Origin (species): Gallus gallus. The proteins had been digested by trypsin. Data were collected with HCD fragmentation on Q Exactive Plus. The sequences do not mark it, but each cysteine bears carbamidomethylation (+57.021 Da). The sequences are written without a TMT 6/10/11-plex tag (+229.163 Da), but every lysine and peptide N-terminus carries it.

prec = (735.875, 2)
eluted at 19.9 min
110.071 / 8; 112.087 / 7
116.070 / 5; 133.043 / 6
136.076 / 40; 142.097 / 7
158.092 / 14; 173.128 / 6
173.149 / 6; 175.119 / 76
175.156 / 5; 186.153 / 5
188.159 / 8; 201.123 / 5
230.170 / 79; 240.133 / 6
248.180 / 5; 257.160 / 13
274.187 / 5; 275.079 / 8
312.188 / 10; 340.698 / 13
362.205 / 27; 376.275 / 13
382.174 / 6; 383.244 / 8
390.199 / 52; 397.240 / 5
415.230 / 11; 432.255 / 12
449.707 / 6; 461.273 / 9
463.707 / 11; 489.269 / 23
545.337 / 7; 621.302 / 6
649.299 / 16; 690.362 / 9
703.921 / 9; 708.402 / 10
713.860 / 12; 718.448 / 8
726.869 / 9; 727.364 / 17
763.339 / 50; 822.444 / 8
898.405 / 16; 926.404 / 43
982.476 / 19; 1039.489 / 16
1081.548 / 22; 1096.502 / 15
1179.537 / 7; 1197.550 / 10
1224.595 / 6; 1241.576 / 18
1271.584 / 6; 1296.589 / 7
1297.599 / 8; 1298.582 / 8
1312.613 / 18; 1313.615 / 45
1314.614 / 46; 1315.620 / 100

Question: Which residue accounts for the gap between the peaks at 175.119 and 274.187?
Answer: The gap amounts to 99.068; the matching residue is valine (V) at residue mass 99.068.

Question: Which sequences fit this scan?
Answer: CVCNYLGTVR
Confidence in the match: confident, 99%

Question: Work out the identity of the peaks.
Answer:
ion	m/z
tag ion	230.170
y(1)	175.119
b(1)	390.199
b(4)	763.339
b(5)	926.404
imm. Y	136.076
a(1)	362.205
b(2)	489.269
y(9)	1081.548
y(8)	982.476
parent-NH3++	727.364
b(6)	1039.489
b(3)	649.299
a(5)	898.405
b(7)	1096.502
y(1)-NH3	158.092
y(2)-NH3	257.160
y(4)	432.255
y(4)-NH3	415.230
b(8)	1197.550
y(6)	708.402
parent-H2O++	726.869
a(2)	461.273
CN internal	275.079
y(7)	822.444
b(8)-H2O	1179.537
imm. R-NH3	112.087
y(5)	545.337
TV-CO internal	173.128
imm. C(cam)	133.043
a(3)	621.302
y(2)	274.187
TV internal	201.123

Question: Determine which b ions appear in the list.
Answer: b1, b2, b3, b4, b5, b6, b7 and b8.

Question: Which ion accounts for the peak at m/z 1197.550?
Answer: Peak m/z 1197.550 -> b(8): the first 8 residues (CVCNYLGT), charge 1+.